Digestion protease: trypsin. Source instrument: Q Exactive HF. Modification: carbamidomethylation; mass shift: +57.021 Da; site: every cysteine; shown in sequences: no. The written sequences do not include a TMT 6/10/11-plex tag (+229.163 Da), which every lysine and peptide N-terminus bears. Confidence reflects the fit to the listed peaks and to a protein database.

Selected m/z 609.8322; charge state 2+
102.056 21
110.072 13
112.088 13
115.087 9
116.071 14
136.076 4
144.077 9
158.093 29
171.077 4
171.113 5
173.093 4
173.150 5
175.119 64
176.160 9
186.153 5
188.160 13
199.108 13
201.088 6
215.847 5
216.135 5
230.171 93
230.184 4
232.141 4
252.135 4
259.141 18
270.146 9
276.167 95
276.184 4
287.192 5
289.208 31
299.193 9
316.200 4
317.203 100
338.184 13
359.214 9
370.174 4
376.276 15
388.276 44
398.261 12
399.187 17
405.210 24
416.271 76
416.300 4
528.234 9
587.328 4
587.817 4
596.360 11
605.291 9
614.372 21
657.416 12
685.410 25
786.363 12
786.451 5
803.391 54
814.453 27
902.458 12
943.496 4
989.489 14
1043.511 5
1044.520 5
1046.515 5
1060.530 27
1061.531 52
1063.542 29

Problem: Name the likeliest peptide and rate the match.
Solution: SVPTAEETR - 0.99

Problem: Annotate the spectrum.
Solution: 102.06 is imm. E, 112.09 is imm. R-NH3, 158.09 is y1-NH3, 171.11 is int. PT-CO, 173.09 is int. TA, 175.12 is y1, 199.11 is int. PT, 201.09 is int. AE, 230.17 is tag ion, 252.14 is int. PTA-H2O, 259.14 is y2-NH3, 270.15 is int. PTA, 276.17 is y2, 289.21 is a1, 317.20 is b1, 388.28 is a2, 398.26 is b2-H2O, 399.19 is int. PTAE, 405.21 is y3, 416.27 is b2, 528.23 is int. PTAEE, 596.36 is b4-H2O, 605.29 is y5, 614.37 is b4, 657.42 is a5, 685.41 is b5, 786.36 is y7-NH3, 803.39 is y7, 814.45 is b6, 902.46 is y8, 943.50 is b7

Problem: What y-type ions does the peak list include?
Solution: y1, y2, y3, y5, y7 and y8.

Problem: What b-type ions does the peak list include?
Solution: b1, b2, b4, b5, b6 and b7.

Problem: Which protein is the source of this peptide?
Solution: Alpha-2-antiplasmin (Serpinf2, Q61247), residues 72 to 80.